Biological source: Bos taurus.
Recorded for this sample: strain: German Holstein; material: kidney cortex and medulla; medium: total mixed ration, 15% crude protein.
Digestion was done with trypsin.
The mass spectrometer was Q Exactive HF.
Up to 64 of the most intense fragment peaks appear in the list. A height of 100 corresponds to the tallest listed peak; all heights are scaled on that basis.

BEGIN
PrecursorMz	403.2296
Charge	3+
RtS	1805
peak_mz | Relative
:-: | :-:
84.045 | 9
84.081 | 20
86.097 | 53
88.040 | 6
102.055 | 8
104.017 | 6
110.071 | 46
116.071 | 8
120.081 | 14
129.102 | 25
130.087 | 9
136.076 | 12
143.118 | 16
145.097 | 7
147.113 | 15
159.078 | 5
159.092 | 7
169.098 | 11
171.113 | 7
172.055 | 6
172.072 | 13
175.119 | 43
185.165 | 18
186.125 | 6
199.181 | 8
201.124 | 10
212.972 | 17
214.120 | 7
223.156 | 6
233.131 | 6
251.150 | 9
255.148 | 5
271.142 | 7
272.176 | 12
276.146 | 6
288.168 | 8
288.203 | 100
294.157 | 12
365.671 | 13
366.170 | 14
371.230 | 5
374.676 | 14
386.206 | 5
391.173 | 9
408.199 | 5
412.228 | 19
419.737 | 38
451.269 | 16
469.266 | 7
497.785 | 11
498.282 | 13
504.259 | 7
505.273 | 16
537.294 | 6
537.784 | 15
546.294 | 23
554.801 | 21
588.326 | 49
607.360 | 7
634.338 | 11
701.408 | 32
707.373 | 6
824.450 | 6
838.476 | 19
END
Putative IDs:
#1 VNGVHLHYLR 0.99
PTMs: none
Formula: C55H86N18O13
Precursor error: +4.0 ppm
Bonds covered: 9 of 9
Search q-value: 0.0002
Protein: Biphenyl hydrolase like (BPHL, F1MFG7)
Organism: Bos taurus
Precursor neutral mass: 1206.667 Da
Cleavage: one end was not made by the enzyme
Order not fixed by the main ion series: none
Annotated peaks: 288.203 -> y2, 86.097 -> L/I immonium, 588.326 -> y4, 110.071 -> H immonium, 175.119 -> y1, 419.737 -> y6++, 701.408 -> y5, 546.294 -> y9-NH3++, 554.801 -> y9++, 838.476 -> y6, 451.269 -> y3, 498.282 -> y8++ M+1, 172.072 -> int(NG), 136.076 -> Y immonium, 294.157 -> int(GVH), 497.785 -> y8++, 251.150 -> int(HL), 469.266 -> y7++, 271.142 -> b3, 214.120 -> b2, 223.156 -> int(HL-CO), 186.125 -> a2, 408.199 -> int(NGVH)